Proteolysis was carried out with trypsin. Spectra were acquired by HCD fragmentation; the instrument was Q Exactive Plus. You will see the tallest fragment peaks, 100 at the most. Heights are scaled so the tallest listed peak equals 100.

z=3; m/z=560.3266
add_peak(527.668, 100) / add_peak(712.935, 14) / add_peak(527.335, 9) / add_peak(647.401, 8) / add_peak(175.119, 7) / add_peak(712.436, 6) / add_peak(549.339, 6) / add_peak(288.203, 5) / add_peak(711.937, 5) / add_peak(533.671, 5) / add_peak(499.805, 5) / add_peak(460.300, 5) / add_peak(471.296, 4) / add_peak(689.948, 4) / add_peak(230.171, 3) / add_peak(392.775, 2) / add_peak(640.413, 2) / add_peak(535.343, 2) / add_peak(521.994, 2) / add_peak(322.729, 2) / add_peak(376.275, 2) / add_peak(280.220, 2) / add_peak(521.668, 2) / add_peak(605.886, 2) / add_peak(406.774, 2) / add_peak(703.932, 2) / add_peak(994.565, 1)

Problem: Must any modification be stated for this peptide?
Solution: Yes (a TMT 6/10/11-plex tag on the N-terminus, a TMT 6/10/11-plex tag on K1 and phosphorylation on T9).

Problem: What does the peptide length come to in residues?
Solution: Number of residues: 11.

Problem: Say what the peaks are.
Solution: {"175.12": "y1", "288.20": "y2", "322.73": "b2^2", "406.77": "b4^2", "471.30": "b5^2", "499.81": "b6^2", "549.34": "b7^2", "605.89": "b8^2", "640.41": "y6-H3PO4", "994.57": "y10-H3PO4", "647.40": "b9-H3PO4^2", "527.67": "p-H3PO4^3", "230.17": "tag ion"}

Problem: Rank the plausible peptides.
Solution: [TMT6plex]-K[TMT6plex]GPAEGVLT[Phospho]LR, almost certain

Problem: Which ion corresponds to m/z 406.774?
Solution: The peak at m/z 406.774 is assigned to b4^2, which represents the first 4 residues (KGPA), charge 2+.

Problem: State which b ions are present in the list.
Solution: b2, b4, b5, b6, b7 and b8.